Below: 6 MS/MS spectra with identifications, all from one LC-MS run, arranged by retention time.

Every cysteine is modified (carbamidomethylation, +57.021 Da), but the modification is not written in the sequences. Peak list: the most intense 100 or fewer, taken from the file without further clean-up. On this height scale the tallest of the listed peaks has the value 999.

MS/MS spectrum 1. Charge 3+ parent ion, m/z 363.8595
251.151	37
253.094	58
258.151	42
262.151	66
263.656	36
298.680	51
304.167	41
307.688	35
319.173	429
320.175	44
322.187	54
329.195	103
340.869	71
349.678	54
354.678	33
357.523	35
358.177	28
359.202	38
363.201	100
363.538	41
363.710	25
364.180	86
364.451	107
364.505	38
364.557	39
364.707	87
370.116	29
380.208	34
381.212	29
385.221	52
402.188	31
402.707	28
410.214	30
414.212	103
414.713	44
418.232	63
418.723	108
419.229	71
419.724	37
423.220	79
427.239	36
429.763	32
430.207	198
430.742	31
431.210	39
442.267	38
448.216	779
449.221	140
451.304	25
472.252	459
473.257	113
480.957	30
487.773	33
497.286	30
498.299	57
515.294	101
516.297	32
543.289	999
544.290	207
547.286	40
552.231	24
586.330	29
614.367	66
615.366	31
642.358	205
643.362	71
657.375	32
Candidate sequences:
1. SRLDAVEGSR: 0.99
Explained intensity: 64%
Protein match: Polyketide synthase type I (MXAN_4529, Q1D3S6)
Annotation:
ion	m/z
b5	543.289
y4	448.216
b4	472.252
y3	319.173
b5 iso1	544.290
b6	642.358
y4-H2O	430.207
y4 iso1	449.221
b4 iso1	473.257
a5	515.294
b6 iso1	643.362
y2	262.151
a6	614.367
RLD internal	385.221
y3 iso1	320.175
y5	547.286
y4-H2O iso1	431.210
a5 iso1	516.297
a6 iso1	615.366

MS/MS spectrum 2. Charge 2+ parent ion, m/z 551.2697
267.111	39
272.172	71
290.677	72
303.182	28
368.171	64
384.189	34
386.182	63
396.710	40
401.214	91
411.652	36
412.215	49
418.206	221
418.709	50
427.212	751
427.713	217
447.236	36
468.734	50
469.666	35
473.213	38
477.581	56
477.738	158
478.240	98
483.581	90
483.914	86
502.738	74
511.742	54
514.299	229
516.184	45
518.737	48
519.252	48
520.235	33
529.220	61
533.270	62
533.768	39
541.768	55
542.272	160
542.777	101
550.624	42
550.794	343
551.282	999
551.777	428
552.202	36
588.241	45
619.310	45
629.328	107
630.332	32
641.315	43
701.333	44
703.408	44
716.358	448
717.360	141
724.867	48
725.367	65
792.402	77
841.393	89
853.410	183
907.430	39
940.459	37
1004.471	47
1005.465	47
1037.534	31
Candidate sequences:
1. FTHSDLPER: 0.99
Explained intensity: 48%
Protein match: Antibiotic biosynthesis protein (MXAN_3488, Q1D6P0)
Annotation:
ion	m/z
y7++	427.212
y6	716.358
y4	514.299
y7-H2O++	418.206
y7++ iso1	427.713
y7	853.410
prec-H2O++	542.272
y8++	477.738
y6 iso1	717.360
y5	629.328
prec-H2O++ iso1	542.777
y8++ iso1	478.240
y3	401.214
b3-H2O	368.171
b3	386.182
y7-H2O++ iso1	418.709
y8-H2O++	468.734
b5	588.241
b6	701.333
b4	473.213
y3-NH3	384.189
y5 iso1	630.332
Likely also present: GFPAKDPVAEGHHYK (3+, m/z 551.61): y3 447.236, y5 641.315, y7 841.393, y8 940.459

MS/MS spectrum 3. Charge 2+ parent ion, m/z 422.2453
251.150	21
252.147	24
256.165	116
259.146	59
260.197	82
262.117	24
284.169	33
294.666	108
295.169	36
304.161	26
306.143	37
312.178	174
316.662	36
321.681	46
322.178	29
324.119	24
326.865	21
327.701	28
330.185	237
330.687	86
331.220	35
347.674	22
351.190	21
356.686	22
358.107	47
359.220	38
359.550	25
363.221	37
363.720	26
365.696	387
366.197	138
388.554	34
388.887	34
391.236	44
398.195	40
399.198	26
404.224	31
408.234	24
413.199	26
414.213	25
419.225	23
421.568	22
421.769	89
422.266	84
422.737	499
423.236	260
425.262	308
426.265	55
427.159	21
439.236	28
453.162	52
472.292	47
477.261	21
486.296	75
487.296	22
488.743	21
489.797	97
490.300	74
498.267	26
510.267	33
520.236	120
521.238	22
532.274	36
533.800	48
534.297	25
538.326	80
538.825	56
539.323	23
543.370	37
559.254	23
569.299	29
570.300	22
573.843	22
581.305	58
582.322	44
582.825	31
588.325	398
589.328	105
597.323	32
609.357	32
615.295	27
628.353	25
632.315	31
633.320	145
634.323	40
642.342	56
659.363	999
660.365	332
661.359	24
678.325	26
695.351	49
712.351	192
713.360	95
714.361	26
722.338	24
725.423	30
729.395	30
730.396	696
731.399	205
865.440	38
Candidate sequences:
1. LAAYLHR: 0.98
Explained intensity: 48%
Protein match: Histidinol-phosphate aminotransferase (hisC, Q1D556)
Annotation:
ion	m/z
y5	659.363
y6	730.396
y4	588.325
y5 iso1	660.365
y3	425.262
y5++	330.185
y6 iso1	731.399
y2	312.178
b3	256.165
y4++	294.666
y4 iso1	589.328
y5++ iso1	330.687
y5-NH3	642.342
y3 iso1	426.265
a4	391.236
AAY internal	306.143
y4++ iso1	295.169
YLH internal	414.213
y3-NH3	408.234
b4	419.225
LH internal	251.150

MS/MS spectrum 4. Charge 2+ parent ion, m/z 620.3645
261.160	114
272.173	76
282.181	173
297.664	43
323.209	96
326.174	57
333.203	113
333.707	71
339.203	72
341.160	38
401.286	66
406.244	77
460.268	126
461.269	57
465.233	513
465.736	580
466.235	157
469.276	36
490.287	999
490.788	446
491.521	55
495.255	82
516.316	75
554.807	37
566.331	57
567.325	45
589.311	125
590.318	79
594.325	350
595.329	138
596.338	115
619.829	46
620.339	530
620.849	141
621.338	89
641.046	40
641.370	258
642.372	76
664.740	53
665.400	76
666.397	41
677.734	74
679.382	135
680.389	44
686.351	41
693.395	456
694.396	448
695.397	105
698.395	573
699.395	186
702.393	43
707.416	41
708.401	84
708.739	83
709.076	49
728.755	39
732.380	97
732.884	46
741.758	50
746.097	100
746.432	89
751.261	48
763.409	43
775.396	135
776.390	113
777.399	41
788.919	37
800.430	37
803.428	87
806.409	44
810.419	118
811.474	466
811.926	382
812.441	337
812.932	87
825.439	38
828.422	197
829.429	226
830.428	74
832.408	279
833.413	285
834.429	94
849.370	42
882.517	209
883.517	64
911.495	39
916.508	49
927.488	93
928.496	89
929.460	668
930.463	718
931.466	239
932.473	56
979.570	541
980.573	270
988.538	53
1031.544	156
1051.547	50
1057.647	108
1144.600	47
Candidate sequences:
1. FIPALGPNALAR: 0.99
Explained intensity: 29%
Protein match: Serine/threonine protein kinase (MXAN_0525, Q1DEX9)
Annotation:
ion	m/z
y10++	490.287
y7	698.395
y10	979.570
y8	811.474
y10++ iso1	490.788
y10 iso1	980.573
y6	641.370
y9	882.517
y7 iso1	699.395
IPA internal	282.181
b2	261.160
y8++	406.244
y6 iso1	642.372
PALG internal	339.203
y9 iso1	883.517
Likely also present: AYPPKGDVVPGWEWVR (3+, m/z 619.32): y3 460.268, y4 589.311, b8 828.422, y6 832.408, y7 929.460

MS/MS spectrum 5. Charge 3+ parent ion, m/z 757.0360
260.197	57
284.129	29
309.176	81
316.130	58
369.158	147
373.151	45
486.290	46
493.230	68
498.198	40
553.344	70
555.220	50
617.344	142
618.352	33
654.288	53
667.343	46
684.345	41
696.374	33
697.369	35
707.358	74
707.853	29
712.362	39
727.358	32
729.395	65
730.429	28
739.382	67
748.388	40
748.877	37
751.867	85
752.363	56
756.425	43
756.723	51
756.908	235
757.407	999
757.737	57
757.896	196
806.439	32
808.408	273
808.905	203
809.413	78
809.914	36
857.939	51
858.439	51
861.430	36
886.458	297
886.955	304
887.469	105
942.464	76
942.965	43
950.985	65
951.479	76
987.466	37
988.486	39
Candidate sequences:
1. (-17.03)-QAWEGVLNSAVDRMNEPEIK: 0.90
Explained intensity: 44%
Protein match: Uncharacterized protein (MXAN_2455, Q1D9J7)
Annotation:
ion	m/z
y16++ iso1	886.955
y16++	886.458
y14++	808.408
y14++ iso1	808.905
b3	369.158
y13++	751.867
y14++ iso2	809.413
y17-NH3++	942.464
y17++ iso1	951.479
y17++	950.985
WE internal	316.130
y2	260.197
y13++ iso1	752.363
b6	654.288
y15++ iso1	858.439
y15++	857.939
b5	555.220
y4	486.290
WEG internal	373.151
y17-NH3++ iso1	942.965
b4	498.198
y6-NH3	712.362
y14++ iso3	809.914

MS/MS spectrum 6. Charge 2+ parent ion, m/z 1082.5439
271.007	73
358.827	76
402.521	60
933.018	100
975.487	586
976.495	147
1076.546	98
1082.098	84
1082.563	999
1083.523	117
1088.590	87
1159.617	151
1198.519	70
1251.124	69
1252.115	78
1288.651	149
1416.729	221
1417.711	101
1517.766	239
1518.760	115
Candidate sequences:
1. FLSDALTGAEAIPFLNAEER: 0.90
Explained intensity: 50%
Protein match: Ferritin (MXAN_5416, Q1D1B0)
Annotation:
ion	m/z
y8	975.487
y14	1517.766
y13	1416.729
y10	1159.617
y11	1288.651
y8 iso1	976.495
y14 iso1	1518.760
b11	1076.546
y9	1088.590

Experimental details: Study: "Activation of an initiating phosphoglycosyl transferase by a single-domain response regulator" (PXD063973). The sample under study is from Myxococcus xanthus DK 1622. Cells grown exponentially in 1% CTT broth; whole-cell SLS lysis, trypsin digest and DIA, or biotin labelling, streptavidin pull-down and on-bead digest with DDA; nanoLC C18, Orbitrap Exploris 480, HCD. Conditions of this sample: strain: DK1622 background; material: cells. Digestion enzyme: trypsin. The instrument in this experiment was Orbitrap Exploris 480; ions were fragmented by HCD.